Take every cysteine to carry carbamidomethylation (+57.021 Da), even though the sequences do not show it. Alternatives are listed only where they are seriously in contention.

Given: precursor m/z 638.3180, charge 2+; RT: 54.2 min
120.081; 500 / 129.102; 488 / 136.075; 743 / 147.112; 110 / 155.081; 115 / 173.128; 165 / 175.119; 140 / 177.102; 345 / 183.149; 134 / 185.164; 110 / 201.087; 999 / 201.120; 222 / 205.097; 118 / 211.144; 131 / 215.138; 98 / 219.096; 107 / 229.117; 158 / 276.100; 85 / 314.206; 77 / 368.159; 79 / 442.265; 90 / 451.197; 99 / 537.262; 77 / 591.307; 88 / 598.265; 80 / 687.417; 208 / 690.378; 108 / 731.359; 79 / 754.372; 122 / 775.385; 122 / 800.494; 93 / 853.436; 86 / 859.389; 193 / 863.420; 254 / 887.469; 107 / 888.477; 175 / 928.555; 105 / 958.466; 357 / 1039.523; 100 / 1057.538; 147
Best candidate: GFYTFKDVVEA
Assignment confidence: confident
Modifications: none
Precursor mass error: +2.5 ppm
Share of listed intensity explained: 54%
Bond coverage: 5 of 10
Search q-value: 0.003
Neutral mass: 1274.621 Da
Specificity: one end was not made by the enzyme
Order not fixed by the main ion series: G1-F2, T4-D7, E10-A11
Marked peaks: y2 (219.096); b2 (205.097); b3 (368.159); b7 (859.389); b8 (958.466); b9 (1057.538); y2-H2O (201.087); b4-H2O (451.197); b5-H2O (598.265); b9-H2O (1039.523); a2 (177.102); int(VE) (229.117); int(KDVV) (442.265); imm F (120.081); imm Y (136.075)

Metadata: Enzyme: trypsin. Acquired with HCD fragmentation.